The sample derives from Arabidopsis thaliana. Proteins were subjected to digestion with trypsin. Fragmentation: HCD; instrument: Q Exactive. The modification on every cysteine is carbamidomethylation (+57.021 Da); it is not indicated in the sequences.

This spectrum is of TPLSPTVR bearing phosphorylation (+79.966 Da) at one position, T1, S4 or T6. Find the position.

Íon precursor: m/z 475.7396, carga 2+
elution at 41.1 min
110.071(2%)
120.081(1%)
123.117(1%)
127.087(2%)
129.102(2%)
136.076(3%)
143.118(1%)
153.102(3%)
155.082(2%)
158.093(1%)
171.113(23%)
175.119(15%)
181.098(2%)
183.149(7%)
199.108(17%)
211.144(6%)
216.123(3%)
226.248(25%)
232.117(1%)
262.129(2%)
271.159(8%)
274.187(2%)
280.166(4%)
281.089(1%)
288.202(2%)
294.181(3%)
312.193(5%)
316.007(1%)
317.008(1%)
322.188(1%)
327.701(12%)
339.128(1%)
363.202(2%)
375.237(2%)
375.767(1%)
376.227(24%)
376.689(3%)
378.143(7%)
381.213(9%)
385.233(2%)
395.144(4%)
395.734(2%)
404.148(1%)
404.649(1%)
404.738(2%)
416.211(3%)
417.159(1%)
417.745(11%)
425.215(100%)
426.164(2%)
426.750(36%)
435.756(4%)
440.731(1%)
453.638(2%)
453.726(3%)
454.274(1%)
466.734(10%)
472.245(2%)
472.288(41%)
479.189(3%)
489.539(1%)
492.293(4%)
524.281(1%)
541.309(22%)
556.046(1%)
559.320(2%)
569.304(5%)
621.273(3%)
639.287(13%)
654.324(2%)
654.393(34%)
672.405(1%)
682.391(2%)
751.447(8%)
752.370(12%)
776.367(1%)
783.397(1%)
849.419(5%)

The signal assigned to y_3 at 375.237, y_4 at 472.288 and b_4 at 479.189 is compatible with S4 and not with T6. Putting the modification on S4 matches b_2 at 199.108, y_7²⁺ at 425.215 and y_5 at 639.287; putting it on T1 does not. The modification lies on S4, hence TPLS(+79.97)PTVR.

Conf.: 99%
Marked peaks:
mz,ion
425.215,y_7²⁺
472.288,y_4
426.750,prec-H3PO4²⁺
654.393,y_6-H3PO4
376.227,y_7-H3PO4²⁺
171.113,a_2
541.309,y_5-H3PO4
199.108,b_2
175.119,y_1
639.287,y_5
327.701,y_6-H3PO4²⁺
752.370,y_6
466.734,prec-H2O²⁺
381.213,b_4-H3PO4
271.159,y_5-H3PO4²⁺
751.447,y_7-H3PO4
183.149,int. PL-CO
378.143,int. PLS(+79.97)
211.144,int. PL
849.419,y_7
312.193,b_3
416.211,y_7-H2O²⁺
376.689,y_6²⁺
621.273,y_5-H2O
294.181,b_3-H2O
479.189,b_4
181.098,b_2-H2O
274.187,y_2
375.237,y_3
158.093,y_1-NH3
454.274,y_4-H2O
776.367,b_7
281.089,int. LS(+79.97)